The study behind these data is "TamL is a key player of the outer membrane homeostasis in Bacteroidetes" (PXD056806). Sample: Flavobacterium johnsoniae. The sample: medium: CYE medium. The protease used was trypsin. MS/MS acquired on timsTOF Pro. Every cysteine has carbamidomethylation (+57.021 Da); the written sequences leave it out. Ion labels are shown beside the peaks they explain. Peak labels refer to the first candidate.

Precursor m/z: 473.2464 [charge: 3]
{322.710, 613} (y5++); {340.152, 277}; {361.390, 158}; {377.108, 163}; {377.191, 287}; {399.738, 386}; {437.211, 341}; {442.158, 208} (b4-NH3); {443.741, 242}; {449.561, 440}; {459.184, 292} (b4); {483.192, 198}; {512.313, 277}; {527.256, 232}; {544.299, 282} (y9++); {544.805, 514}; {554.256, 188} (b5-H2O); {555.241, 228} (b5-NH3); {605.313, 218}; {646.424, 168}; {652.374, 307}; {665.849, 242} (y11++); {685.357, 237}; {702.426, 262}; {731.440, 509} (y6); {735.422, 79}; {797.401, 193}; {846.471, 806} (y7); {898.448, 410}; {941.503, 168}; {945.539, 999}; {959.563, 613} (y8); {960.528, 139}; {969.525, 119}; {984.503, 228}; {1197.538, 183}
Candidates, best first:
#1 SENQIDSLEVRK (prob. 0.99)
Modifications: none
Monoisotopic mass: 1416.7209 Da
Error: -2.5 ppm
Bond coverage: 6 of 11
Taxon: Flavobacterium johnsoniae
Order not shown by the fragments: E2-N3, L8-K12